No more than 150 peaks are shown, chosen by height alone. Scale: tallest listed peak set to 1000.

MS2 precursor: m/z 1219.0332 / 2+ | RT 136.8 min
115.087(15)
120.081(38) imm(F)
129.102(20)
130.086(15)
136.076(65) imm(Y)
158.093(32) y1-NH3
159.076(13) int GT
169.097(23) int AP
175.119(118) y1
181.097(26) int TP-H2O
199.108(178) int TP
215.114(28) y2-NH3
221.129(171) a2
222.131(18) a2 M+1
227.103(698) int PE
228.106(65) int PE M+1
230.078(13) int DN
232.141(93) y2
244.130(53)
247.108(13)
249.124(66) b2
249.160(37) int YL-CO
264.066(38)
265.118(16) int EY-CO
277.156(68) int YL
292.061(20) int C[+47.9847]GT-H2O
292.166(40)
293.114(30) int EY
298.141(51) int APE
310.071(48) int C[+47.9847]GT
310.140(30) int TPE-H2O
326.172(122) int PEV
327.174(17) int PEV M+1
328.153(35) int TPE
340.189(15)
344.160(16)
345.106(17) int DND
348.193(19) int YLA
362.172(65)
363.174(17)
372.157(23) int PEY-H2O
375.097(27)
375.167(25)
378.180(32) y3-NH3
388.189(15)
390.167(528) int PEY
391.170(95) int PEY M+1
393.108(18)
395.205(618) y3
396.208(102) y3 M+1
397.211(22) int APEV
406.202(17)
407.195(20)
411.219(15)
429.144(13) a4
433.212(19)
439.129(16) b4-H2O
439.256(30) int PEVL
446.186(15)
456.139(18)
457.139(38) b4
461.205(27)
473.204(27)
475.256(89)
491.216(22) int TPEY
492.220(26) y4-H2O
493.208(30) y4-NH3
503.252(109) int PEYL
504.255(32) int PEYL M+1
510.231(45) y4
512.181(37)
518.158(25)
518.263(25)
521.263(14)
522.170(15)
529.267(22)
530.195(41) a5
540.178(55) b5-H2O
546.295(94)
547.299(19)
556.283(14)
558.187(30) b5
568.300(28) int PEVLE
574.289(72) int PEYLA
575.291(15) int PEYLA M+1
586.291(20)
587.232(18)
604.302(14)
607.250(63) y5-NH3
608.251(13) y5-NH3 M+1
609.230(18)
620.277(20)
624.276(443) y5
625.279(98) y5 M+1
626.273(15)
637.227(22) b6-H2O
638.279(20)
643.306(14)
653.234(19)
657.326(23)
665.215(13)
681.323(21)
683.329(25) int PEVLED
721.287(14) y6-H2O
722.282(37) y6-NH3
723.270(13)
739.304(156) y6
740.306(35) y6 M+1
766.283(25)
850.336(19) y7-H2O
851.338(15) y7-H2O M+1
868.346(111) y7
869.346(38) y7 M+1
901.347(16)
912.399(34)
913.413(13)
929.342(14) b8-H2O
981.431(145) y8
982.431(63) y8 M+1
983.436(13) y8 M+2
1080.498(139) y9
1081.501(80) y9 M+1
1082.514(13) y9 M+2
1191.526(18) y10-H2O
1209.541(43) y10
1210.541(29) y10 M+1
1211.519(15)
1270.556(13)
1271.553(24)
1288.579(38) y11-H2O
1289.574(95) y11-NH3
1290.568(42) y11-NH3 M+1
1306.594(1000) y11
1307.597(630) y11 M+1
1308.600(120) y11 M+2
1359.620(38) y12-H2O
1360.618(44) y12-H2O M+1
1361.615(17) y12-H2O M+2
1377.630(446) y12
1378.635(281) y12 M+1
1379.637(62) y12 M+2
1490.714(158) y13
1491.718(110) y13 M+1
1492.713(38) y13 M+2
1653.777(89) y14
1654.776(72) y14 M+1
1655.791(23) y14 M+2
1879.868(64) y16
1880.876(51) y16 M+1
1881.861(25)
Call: TFC[+47.9847]GTPEYLAPEVLEDNDYGR
Chance of being right: 90%
Modifications: trioxidation on C3
Calculated monoisotopic mass: 2436.0427 Da
Cleavages seen: 17 of 20
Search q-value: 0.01
Order taken from the database: T1-F2, C3-G4, P6-E7

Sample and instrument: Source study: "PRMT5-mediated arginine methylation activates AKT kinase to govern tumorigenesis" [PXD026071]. The material is from Homo sapiens. The study asks whether arginine methylation directly regulates AKT kinase activity and identifies PRMT5-mediated symmetric dimethylation of AKT1 at R391. For mass spectrometry, HA-AKT1 was expressed in HEK293T cells, immunoprecipitated, gel-purified and digested to map the methylation site. HA-AKT1 immunoprecipitated from transfected HEK293T cells, SDS-PAGE band excised, trypsin digested; EASY nLC 1200, C18 50 cm column, 180 min gradient; Orbitrap Fusion Lumos DDA with HCD; MaxQuant search. Recorded for this sample: strain: HEK293T; material: cells; genotype: HA-AKT1 overexpression; time: 48 h post transfection; extract: HA immunoprecipitation, AKT1 gel band. Proteins were cut into peptides with trypsin. Recorded with HCD fragmentation (instrument: Orbitrap Fusion Lumos).